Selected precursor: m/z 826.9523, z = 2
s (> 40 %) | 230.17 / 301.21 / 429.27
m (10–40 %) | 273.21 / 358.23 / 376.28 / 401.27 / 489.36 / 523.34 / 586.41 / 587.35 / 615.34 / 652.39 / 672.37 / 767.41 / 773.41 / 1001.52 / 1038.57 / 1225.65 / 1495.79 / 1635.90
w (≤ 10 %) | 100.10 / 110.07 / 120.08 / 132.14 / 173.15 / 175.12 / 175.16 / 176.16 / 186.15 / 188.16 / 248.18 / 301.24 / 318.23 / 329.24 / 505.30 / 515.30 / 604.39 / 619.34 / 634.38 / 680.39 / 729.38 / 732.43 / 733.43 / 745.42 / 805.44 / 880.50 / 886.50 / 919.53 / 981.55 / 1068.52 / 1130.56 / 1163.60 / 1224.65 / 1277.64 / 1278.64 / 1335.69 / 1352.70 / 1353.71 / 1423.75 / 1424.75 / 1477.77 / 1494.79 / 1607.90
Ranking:
- (+229.16)-AQWGTLDEFK(+229.16), confident, 99%
Modifications: a TMT 6/10/11-plex tag on the N-terminus and a TMT 6/10/11-plex tag on K10; Molecular formula: C71[13C]8H119N15[15N]2O21; Theoretical neutral mass: 1651.8976 Da; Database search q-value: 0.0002; Observed mass: 1651.890 Da; Order not fixed by the main ion series: none
Matched peaks: 120.08 F immonium, 230.17 whole tag, 273.21 a1, 301.21 b1, 376.28 y1, 401.27 a2, 429.27 b2, 523.34 y2, 587.35 a3, 615.34 b3, 634.38 y3-H2O, 652.39 y3, 672.37 b4, 745.42 a5, 767.41 y4, 773.41 b5, 880.50 y5, 886.50 b6, 981.55 y6, 1001.52 b7, 1038.57 y7, 1130.56 b8, 1224.65 y8, 1277.64 b9, 1352.70 y9

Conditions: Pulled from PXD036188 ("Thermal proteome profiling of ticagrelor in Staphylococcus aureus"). The biological material was derived from Staphylococcus aureus. Experimental condition: tmt mix: ticagrelor doses and temperatures (2D thermal proteome profiling). Digestion of the proteins employed trypsin. Acquired on Q Exactive.